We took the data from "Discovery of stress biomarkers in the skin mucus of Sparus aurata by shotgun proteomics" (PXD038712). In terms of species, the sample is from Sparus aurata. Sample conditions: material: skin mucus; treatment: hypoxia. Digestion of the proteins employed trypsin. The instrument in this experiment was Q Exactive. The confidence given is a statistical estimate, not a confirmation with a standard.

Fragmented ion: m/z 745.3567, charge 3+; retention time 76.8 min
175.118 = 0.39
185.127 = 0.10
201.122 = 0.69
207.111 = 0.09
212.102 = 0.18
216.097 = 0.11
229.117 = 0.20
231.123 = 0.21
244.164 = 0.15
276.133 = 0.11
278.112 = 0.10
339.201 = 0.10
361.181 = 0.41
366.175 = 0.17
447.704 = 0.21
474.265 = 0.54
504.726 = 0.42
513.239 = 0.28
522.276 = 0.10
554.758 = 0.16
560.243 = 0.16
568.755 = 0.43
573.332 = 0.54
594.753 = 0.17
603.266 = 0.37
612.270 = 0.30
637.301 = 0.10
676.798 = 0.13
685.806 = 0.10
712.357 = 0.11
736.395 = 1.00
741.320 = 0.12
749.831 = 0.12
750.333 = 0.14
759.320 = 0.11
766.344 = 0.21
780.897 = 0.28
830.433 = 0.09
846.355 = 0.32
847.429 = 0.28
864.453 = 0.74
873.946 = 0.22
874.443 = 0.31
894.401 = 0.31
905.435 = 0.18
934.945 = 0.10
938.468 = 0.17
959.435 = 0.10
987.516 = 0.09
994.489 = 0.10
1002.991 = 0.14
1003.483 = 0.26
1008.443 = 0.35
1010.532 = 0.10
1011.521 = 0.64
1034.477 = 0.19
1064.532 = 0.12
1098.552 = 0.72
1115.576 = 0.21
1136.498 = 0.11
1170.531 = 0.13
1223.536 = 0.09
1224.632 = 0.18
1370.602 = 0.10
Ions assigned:
ion	m/z
y1 +R	175.118
y3 +GE	361.181
y4 +L	474.265
y5 +V	573.332
y6 +Y	736.395
y7 +Q	864.453
y8 +F	1011.521
y9 +S	1098.552
y15++	934.945
b2 +DI	229.117
b3 +H	366.175
b4 +R	522.276
b5 +D	637.301
b6 +E	766.344
b7 +Q	894.401
b7++	447.704
b8 +N	1008.443
b8++	504.726
b9 +Q	1136.498
b9++	568.755
b10 +S	1223.536
b10++	612.270
b11 +F	1370.602
b11++	685.806
b12++ +Q	749.831
y7-NH3	847.429
y8-NH3	994.489
b9-NH3++	560.243
b10-H2O++	603.266
b11-H2O++	676.798
b12-NH3++	741.320
a2	201.122
int. QS	216.097
int. FQ	276.133
b12++ isotope	750.333
Plausible peptides:
* DIHRDEQNQSFQYVLGER (prob. 99%)
Monoisotopic mass: 2233.0512 Da; Matched intensity: 69%; Backbone bonds with an ion: 15 of 17; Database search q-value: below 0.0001; Neutral mass: 2233.048 Da; Residues the ladder does not order: D1-I2, G16-E17